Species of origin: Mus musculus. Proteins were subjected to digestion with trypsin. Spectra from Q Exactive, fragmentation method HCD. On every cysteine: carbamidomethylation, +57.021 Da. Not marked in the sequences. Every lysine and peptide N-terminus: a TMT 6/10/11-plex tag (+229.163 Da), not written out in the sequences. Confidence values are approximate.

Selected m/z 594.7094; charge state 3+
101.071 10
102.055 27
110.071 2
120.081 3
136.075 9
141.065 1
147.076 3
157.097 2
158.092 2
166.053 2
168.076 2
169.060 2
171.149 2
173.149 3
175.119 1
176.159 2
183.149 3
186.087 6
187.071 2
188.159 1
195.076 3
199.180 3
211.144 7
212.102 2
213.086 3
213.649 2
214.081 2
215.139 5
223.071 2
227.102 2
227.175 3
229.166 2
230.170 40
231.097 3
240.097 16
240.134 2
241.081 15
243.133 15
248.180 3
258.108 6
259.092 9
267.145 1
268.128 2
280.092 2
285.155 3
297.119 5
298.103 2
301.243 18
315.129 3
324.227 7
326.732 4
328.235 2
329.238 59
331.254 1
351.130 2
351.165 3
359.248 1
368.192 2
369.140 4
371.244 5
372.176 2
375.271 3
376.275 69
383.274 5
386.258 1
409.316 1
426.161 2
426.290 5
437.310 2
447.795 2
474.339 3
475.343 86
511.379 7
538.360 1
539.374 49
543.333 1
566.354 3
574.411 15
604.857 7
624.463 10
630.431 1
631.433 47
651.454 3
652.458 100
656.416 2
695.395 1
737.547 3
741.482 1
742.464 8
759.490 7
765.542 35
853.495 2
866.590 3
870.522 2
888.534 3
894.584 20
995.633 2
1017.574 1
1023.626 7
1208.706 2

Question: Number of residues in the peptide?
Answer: Residue count: 12.

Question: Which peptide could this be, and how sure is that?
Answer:
1. VPLLLEEQGVVK (0.99)

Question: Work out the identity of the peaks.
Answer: {"652.458": "b4", "475.343": "y2", "376.275": "y1", "329.238": "b1", "539.374": "b3", "631.433": "y4", "230.170": "whole tag", "765.542": "b5", "102.055": "immonium E", "894.584": "b6", "301.243": "a1", "240.097": "internal EQ-H2O", "241.081": "internal EE-H2O", "574.411": "y3", "243.133": "internal LE", "624.463": "a4", "101.071": "immonium Q", "259.092": "internal EE", "742.464": "y5-NH3", "324.227": "internal PLL", "759.490": "y5", "1023.626": "b7", "211.144": "internal PL", "511.379": "a3", "186.087": "internal QG", "258.108": "internal EQ", "297.119": "internal EQG-H2O", "215.139": "internal LE-CO", "426.290": "b2", "888.534": "y6", "183.149": "internal PL-CO", "231.097": "internal EE-CO", "737.547": "a5", "315.129": "internal EQG", "227.175": "internal LL", "285.155": "internal QGV", "199.180": "internal LL-CO", "566.354": "internal PLLLE", "866.590": "a6", "372.176": "internal LEE", "1208.706": "b9", "158.092": "internal QG-CO", "157.097": "internal GV", "870.522": "y6-H2O", "995.633": "a7", "437.310": "internal PLLL", "359.248": "y1-NH3", "1017.574": "y7", "695.395": "internal PLLLEE"}

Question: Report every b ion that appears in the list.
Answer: b1, b2, b3, b4, b5, b6, b7 and b9.

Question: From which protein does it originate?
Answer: CTP synthase 2 (Ctps2, P70303), residues 253 to 264.

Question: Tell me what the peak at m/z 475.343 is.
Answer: The signal at m/z 475.343 is annotated y2: the last 2 residues (VK), charge 1+.